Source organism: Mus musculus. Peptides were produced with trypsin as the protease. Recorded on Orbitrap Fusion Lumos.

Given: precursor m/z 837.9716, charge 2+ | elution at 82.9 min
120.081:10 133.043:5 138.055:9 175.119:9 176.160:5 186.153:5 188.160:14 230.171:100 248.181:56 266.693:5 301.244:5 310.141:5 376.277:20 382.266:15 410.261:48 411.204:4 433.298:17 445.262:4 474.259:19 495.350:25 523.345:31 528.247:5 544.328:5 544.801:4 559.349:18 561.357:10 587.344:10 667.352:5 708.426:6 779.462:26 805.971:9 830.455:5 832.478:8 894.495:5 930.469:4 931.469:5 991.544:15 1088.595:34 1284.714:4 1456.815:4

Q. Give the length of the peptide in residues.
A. The peptide has 11 residues.

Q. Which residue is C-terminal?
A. K (lysine).

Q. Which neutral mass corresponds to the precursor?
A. 1673.929 Da [(m/z − 1.00728) × 2].

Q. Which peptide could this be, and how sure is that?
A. [TMT6plex]-PM[Oxidation]LPPDAFQGK[TMT6plex] - 85%; or [TMT6plex]-P[Oxidation]MLPPDAFQGK[TMT6plex] - 15%
These differ only in where the modification sits.

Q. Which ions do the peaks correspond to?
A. 376.277 is y1, 433.298 is y2, 561.357 is y3, 708.426 is y4, 779.462 is y5, 894.495 is y6, 991.544 is y7, 1088.595 is y8, 544.801 is y8 2+, 474.259 is b2, 587.344 is b3, 544.328 is y3-NH3, 1284.714 is y10-CH4SO, 410.261 is b2-CH4SO, 523.345 is b3-CH4SO, 832.478 is b6-CH4SO, 559.349 is a3, 805.971 is precursor-CH4SO 2+, 310.141 is int. PPD, 528.247 is int. PPDAF, 120.081 is imm(F), 230.171 is whole tag